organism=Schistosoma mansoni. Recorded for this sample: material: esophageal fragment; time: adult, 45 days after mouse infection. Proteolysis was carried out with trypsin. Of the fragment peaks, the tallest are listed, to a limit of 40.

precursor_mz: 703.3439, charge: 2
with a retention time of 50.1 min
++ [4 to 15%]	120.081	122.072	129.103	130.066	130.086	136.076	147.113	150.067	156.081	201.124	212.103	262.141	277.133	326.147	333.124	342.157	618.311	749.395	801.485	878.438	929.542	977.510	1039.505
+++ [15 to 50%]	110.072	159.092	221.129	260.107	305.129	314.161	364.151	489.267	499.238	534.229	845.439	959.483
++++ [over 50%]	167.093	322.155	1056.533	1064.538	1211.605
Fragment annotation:
m/z 129.103: y1-H2O+
m/z 130.086: y1-NH3+
m/z 136.076: imm. Y
m/z 147.113: y1+
m/z 159.092: imm. W
m/z 262.141: y2+
m/z 322.155: a2+
m/z 326.147: internal-PNN
m/z 489.267: y4+
m/z 618.311: y5+
m/z 845.439: y7+
m/z 959.483: y8+
m/z 1039.505: y9-NH3+
m/z 1056.533: y9+
Putative IDs:
- WYPNNLENLDK, 99%
Elemental formula: C64H92N16O20
Calculated mass: 1404.6674 Da
Bonds covered: 7 of 10
Taxon: Schistosoma mansoni
Measured neutral mass: 1404.673 Da